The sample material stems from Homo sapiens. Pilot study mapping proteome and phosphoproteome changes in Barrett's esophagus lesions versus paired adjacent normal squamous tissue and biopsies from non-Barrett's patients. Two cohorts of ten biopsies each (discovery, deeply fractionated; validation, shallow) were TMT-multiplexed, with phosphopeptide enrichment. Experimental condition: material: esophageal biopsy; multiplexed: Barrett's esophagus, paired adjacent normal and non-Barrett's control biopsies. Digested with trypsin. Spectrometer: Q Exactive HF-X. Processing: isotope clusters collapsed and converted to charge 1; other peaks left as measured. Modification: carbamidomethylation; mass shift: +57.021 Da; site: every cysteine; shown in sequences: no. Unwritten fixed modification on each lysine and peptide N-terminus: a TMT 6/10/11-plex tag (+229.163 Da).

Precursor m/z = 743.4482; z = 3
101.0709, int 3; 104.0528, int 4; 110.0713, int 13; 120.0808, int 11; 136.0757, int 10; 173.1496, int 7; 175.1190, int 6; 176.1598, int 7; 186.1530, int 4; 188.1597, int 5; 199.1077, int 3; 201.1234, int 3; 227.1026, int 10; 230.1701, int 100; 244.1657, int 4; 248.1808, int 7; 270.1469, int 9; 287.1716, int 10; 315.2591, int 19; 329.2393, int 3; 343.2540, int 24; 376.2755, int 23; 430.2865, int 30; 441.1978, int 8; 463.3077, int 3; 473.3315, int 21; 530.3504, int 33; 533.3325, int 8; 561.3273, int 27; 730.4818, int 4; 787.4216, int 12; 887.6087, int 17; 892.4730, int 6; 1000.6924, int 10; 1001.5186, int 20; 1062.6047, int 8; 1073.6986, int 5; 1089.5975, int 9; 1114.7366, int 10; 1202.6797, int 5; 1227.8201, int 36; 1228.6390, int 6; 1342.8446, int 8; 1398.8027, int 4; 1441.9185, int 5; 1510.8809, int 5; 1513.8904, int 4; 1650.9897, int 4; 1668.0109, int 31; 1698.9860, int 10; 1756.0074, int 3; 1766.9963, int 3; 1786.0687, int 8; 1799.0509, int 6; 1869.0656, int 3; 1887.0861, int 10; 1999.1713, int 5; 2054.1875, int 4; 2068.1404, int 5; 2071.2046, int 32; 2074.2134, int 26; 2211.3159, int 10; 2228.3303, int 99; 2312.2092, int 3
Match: ISMPEVDLNLKGPK [very high]
Modified residues: only the fixed ones | Monoisotopic mass: 2227.3219 Da | Precursor mass error: +0.4 ppm | Intensity explained: 69% | Bond coverage: 12 of 13 | Neutral mass: 2227.323 Da
Marked peaks: [(104.0528, "immonium M"), (199.1077, "internal PE-CO"), (227.1026, "internal PE"), (230.1701, "cleaved tag"), (315.2591, "a1"), (343.2540, "b1"), (376.2755, "y1"), (430.2865, "b2"), (441.1978, "internal PEVD"), (473.3315, "y2"), (530.3504, "y3"), (533.3325, "a3"), (561.3273, "b3"), (787.4216, "b5"), (887.6087, "y4"), (1000.6924, "y5"), (1001.5186, "b7"), (1114.7366, "y6"), (1227.8201, "y7"), (1228.6390, "b9"), (1342.8446, "y8"), (1441.9185, "y9"), (1650.9897, "y11-NH3"), (1668.0109, "y11"), (1698.9860, "b11"), (1756.0074, "b12"), (1799.0509, "y12"), (1869.0656, "y13-NH3"), (2228.3303, "parent")]